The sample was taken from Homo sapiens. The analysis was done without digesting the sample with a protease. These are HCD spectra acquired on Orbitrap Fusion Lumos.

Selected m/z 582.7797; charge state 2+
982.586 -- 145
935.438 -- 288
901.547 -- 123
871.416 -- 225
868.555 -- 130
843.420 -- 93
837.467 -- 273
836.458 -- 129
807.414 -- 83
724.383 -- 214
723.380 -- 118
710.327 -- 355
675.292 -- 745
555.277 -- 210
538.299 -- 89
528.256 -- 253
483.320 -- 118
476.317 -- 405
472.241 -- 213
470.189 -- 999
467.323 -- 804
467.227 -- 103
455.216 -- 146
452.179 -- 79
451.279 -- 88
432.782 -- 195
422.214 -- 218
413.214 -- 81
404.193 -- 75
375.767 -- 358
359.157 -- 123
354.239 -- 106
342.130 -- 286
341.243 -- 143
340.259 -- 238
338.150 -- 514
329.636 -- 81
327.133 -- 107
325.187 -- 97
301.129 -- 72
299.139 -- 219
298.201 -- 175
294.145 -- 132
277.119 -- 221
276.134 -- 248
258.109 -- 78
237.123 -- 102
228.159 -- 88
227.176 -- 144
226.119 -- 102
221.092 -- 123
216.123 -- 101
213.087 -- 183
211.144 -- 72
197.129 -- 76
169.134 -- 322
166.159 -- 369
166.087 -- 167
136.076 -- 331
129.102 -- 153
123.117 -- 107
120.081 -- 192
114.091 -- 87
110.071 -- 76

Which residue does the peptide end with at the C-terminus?
Phenylalanine (F).

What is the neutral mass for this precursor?
The m/z less the proton mass (1.00728), all multiplied by 2, is 1163.545 Da.

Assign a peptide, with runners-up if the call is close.
HYINM[Oxidation]PVQF
Chance of being right: 99%

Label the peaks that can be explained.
{"675.292": "b5", "338.150": "b5++", "136.076": "immonium Y", "528.256": "b4", "276.134": "y2-H2O", "871.416": "b7", "277.119": "y2-NH3", "120.081": "immonium F", "166.087": "y1", "294.145": "y2", "325.187": "int PVQ", "843.420": "a7", "807.414": "b7-CH4SO", "329.636": "b5-NH3++", "110.071": "immonium H", "301.129": "b2"}

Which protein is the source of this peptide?
Centrosomal protein of 192 kDa (CEP192, Q8TEP8), residues 2495 to 2503.

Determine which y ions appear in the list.
y1 and y2.

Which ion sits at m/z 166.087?
m/z 166.087 is assigned as y1, that is, the last residue (F), charge 1+.